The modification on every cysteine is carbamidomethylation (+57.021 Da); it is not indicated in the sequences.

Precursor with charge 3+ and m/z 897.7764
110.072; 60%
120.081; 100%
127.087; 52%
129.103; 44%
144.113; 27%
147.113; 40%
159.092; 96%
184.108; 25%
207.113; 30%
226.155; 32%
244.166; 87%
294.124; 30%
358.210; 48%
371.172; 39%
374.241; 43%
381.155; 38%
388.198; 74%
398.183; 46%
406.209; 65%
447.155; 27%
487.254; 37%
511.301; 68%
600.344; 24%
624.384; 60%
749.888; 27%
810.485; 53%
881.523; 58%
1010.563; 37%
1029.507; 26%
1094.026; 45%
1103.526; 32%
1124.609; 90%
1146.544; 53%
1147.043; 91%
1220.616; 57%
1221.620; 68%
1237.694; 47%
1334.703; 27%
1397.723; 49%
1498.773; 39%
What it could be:
1. (carb)-FSKVEDMAELTCLNEASVLHNLK | high, 99%
Mods: carbamylation on the N-terminus
Calculated mass: 2690.3044 Da
Share of listed intensity explained: 53%
Measured neutral mass: 2690.307 Da
Marked peaks:
- immonium H, 110.072
- immonium F, 120.081
- y1-H2O, 129.103
- y1, 147.113
- y3, 374.241
- b3-H2O, 388.198
- b3, 406.209
- internal EDMA, 447.155
- y4, 511.301
- y5, 624.384
- y13++, 749.888
- y7, 810.485
- y8, 881.523
- y9, 1010.563
- y18++, 1029.507
- y19++, 1094.026
- y10, 1124.609
- y11, 1237.694
- y12, 1397.723
- y13, 1498.773

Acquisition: The material is from Homo sapiens. Sample conditions: material: kidney tissue; method: LC-MS/MS, Q Exactive HF. Digestion: trypsin. Frag. method: HCD.